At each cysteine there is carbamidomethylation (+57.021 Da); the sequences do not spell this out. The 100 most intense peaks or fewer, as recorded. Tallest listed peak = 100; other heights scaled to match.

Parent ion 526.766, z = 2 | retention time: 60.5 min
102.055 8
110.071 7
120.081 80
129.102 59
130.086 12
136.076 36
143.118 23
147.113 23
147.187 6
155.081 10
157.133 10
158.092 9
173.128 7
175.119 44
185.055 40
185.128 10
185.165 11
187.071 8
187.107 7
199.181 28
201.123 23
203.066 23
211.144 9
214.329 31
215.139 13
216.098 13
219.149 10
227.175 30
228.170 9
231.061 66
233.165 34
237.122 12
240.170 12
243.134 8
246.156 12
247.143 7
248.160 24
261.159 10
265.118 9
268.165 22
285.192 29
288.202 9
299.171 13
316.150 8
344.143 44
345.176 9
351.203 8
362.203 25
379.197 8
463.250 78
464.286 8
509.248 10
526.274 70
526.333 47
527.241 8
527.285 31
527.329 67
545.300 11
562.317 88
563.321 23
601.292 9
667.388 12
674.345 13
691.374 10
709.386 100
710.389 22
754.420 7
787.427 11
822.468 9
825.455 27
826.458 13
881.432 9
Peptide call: DDLFVTNTK (confidence 99%)
Chemical formula: C46H73N11O17
Monoisotopic mass: 1051.5186 Da
Explained intensity: 49%
Bond coverage: 7 of 8
Cleavage: one end was not made by the enzyme
Marked peaks: y6 709.386, y5 562.317, imm. F 120.081, y4 463.250, b2 231.061, y1-18 129.102, b3 344.143, int LF-28 233.165, y3 362.203, y2 248.160, y1 147.113, a2 203.066, int VT 201.123, y5 iso1 563.321, y6 iso1 710.389, int TN 216.098, y1-17 130.086, int LF 261.159, y6-18 691.374, int FV-28 219.149, y7 822.468, y3-17 345.176, a3 316.150, int FV 247.143, int VT-28 173.128

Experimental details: Proteins were proteolysed with trypsin. Data acquired on Q Exactive HF.